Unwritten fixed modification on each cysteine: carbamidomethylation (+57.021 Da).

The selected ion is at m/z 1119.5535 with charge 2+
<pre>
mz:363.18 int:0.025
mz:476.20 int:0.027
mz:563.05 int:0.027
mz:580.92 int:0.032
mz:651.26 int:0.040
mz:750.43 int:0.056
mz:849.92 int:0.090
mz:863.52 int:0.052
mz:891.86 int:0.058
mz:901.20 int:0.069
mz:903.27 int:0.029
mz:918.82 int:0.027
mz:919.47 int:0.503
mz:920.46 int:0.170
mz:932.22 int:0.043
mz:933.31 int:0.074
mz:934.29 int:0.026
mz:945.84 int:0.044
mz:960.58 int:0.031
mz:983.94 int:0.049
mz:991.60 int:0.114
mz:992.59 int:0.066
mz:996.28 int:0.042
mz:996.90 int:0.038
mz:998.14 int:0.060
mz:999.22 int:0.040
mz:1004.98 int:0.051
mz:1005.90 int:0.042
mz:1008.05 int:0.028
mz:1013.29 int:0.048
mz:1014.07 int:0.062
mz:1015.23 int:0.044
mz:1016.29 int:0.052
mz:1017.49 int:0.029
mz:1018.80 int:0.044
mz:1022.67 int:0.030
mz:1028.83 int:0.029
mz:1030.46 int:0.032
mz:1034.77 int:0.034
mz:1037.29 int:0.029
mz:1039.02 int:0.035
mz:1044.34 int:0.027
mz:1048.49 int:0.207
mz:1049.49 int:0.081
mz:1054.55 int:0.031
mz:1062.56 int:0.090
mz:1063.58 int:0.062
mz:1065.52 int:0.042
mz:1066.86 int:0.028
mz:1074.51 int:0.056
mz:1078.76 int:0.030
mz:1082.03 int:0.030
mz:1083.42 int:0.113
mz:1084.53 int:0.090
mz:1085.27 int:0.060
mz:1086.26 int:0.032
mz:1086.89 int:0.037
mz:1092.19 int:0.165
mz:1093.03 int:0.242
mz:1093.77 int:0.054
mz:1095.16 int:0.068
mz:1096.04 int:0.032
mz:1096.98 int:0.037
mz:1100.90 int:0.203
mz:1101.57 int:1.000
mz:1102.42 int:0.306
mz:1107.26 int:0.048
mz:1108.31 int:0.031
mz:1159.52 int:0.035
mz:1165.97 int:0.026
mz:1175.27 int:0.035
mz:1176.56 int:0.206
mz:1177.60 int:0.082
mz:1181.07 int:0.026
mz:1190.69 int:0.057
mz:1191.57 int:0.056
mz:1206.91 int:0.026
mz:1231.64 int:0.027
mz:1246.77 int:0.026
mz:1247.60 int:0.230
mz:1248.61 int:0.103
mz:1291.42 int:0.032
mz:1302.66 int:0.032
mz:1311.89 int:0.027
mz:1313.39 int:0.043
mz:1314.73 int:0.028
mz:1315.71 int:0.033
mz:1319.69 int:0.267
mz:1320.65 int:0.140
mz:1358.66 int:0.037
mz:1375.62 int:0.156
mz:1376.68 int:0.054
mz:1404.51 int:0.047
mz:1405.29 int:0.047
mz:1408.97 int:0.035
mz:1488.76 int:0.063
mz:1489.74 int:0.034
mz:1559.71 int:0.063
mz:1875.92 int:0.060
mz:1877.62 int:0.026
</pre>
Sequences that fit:
1. IVFGDFALQAQEPCWITSR	near certain
Mods: only the fixed ones | Chemical formula: C102H152N26O29S | Calculated monoisotopic mass: 2237.0939 Da | Bond coverage: 8 of 18 | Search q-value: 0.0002 | From protein: Large ribosomal subunit protein uL16c (rpl16, P05726) | Protein's organism: Chlamydomonas reinhardtii
Identified fragments: y(3) = 363.18 | y(4) = 476.20 | y(7) = 919.47 | y(8) = 1048.49 | y(9) = 1176.56 | y(10) = 1247.60 | y(11) = 1375.62 | y(12) = 1488.76 | b(7) = 750.43 | b(8) = 863.52 | b(9) = 991.60 | b(10) = 1062.56 | b(11) = 1190.69 | b(12) = 1319.69 | b(16) = 1875.92 | y(8)-H2O = 1030.46 | y(9)-NH3 = 1159.52 | y(11)-NH3 = 1358.66 | b(12)-NH3 = 1302.66 | y(7) M+1 = 920.46 | b(9) M+1 = 992.59 | y(8) M+1 = 1049.49 | b(10) M+1 = 1063.58 | y(9) M+1 = 1177.60 | y(10) M+1 = 1248.61 | b(12) M+1 = 1320.65 | y(11) M+1 = 1376.68 | y(12) M+1 = 1489.74

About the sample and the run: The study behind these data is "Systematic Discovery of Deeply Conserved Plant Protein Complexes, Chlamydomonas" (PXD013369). organism=Chlamydomonas reinhardtii. Recorded for this sample: run type: fraction series; strain: UTEX 2337 (cell wall-less); material: whole cells; extract: nuclear extract (CelLytic PN kit); method: size exclusion fractionation (BioSep-SEC-s4000), Orbitrap Fusion; fraction: 14. Proteins were digested with trypsin. Fragment tolerance: 0.5 m/z.